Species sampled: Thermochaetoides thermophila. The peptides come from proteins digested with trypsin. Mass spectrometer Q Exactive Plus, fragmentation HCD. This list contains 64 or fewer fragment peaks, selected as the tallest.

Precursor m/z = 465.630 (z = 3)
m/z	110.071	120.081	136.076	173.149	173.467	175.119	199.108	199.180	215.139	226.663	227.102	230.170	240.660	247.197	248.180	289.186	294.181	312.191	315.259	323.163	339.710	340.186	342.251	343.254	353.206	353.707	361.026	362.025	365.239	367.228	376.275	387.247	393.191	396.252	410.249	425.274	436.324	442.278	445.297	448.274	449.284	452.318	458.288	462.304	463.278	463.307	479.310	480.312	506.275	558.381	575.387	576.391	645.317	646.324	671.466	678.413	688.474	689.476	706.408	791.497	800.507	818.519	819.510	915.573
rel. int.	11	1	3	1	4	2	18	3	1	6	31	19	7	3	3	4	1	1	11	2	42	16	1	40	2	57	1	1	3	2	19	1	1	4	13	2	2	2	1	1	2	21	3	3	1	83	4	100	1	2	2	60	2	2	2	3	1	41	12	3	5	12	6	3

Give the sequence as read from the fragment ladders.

Taking the precursor at m/z 465.630 with its charge of 3+, we get a neutral mass of 1393.868 Da.

Beginning at water plus a proton (19.018), read the y ions from the C-terminus:
y1 376.275: +357.257 = K(+229.16)
y2 463.307: +87.032 = S
y3 576.391: +113.084 = L/I
y4 689.476: +113.085 = L/I
y5 818.519: +129.043 = E
y6 915.573: +97.054 = P
Last y ion to MH+: 479.30 = a gap that may be H + L/I, after taking off the terminal +229.16 (this step gives no order)

b series, read from the N-terminus, beginning at a proton (1.007):
b1 343.254: +342.247 = L/I with the terminal +229.16
b2 480.312: +137.058 = H
b4 706.408: +226.096 = a gap that may be E + P (this step gives no order)

The matched peptide is (tmt)-LHPELLSK(tmt), calculated mass 1393.870 Da. Telling L from I takes more than these masses.

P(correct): 99%
Peak labels: 376.275 y1, 463.307 y2, 576.391 y3, 689.476 y4, 818.519 y5, 915.573 y6, 458.288 y6 2+, 343.254 b1, 480.312 b2, 240.660 b2 2+, 289.186 b3 2+, 706.408 b4, 353.707 b4 2+, 410.249 b5 2+, 445.297 y2-H2O, 558.381 y3-H2O, 671.466 y4-H2O, 800.507 y5-H2O, 449.284 y6-H2O 2+, 462.304 b2-H2O, 315.259 a1, 452.318 a2, 678.413 a4, 199.108 int PE-CO, 227.102 int PE, 340.186 int PEL, 110.071 immonium H, 230.170 cleaved tag